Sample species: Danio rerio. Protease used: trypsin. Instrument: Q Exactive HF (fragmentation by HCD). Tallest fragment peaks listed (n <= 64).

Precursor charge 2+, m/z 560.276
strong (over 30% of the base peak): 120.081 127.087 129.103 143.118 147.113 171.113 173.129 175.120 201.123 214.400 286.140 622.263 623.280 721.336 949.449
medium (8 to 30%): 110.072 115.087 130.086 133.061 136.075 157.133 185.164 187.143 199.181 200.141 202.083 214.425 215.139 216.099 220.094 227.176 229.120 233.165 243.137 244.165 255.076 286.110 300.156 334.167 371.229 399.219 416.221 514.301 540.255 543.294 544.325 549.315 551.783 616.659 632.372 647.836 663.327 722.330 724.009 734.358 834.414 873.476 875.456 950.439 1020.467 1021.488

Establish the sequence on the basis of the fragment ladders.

A neutral mass of 1118.537 Da follows from the precursor at m/z 560.276 with charge 2+.

Here is the y series, read from the C-terminus and starting from water plus a proton (19.018):
y1 175.120: +156.102 = R
y? 622.263: +447.143 = an open gap
y? 721.336: +99.073 = V
y? 834.414: +113.078 = L/I
y? 949.449: +115.035 = D
y? 1020.467: +71.018 = A
Step from the last y ion to MH+: 99.08 = V

b ladder as read from the N-terminus, with a proton (1.007) as the base:
b2 171.113: +170.106 = a gap that may be A + V, or G + L/I (this step gives no order)
b3 286.140: +115.027 = D
b4 399.219: +113.079 = L/I

Combined: VADLV[gap 447.143]R. These steps give only the mass of each gap. Any L could be I.

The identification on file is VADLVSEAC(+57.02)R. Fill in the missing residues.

447.143 Da is SEAC(+57.02), whose residues add up to 447.142.
Calculated mass 1118.539 Da; observed 1118.537 Da.

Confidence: 99%
Assigned peaks:
- 143.118: a2
- 171.113: b2
- 175.120: y1
- 286.140: b3
- 300.156: int ADL
- 371.229: a4
- 399.219: b4
- 622.263: y5
- 721.336: y6
- 834.414: y7
- 949.449: y8
- 1020.467: y9